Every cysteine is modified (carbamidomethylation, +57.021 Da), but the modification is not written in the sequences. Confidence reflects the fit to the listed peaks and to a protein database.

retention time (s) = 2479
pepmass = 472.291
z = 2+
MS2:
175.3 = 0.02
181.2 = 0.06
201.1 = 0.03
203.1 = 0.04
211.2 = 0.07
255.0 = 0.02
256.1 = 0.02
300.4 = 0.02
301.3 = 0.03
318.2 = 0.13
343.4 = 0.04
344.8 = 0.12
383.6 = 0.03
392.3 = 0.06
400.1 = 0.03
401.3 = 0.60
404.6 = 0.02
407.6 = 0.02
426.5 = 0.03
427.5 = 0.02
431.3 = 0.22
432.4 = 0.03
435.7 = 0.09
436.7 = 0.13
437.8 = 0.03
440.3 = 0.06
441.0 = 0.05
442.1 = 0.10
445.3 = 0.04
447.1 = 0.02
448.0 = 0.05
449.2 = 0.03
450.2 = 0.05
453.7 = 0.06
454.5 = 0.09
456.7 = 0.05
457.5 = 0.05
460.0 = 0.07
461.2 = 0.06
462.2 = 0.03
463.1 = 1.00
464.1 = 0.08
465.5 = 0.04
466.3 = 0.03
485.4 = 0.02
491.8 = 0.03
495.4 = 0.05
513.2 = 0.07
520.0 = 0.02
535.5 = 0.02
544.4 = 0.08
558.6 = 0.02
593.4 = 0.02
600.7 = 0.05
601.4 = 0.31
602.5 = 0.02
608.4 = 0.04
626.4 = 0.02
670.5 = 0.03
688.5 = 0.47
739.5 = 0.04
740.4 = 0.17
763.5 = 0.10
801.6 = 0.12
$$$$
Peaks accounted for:
181.2  y1+
318.2  y2+
431.3  y3+
544.4  y4+
601.4  y5+
688.5  y6+
344.8  y6++
801.6  y7+
401.3  y7++
436.7  y8++
256.1  b3+
343.4  b4+
626.4  b7+
763.5  b8+
670.5  y6-H2O+
495.4  b6-H2O+
608.4  b7-H2O+
463.1  precursor-H2O++
432.4  y3+ isotope
602.5  y5+ isotope
Best match: AALSGLLHR[Label:13C(6)]
Match probability: 99%
Alternative assignments: nothing close
Modified residues: a heavy SILAC label on R9; Elemental formula: C35[13C]6H72N14O11; Theoretical neutral mass: 942.5706 Da; Share of listed intensity explained: 64%; Backbone bonds with an ion: 8 of 8; Organism: Mus musculus

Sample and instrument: The sample originates from Mus musculus. The sample: strain: TtT/GF; material: cultured cells; silac mix: vehicle (light) and TGFβ (heavy); fraction: fraction 23. Digested with trypsin. Instrument of acquisition: LTQ Orbitrap. Fragment tolerance: 0.5 m/z.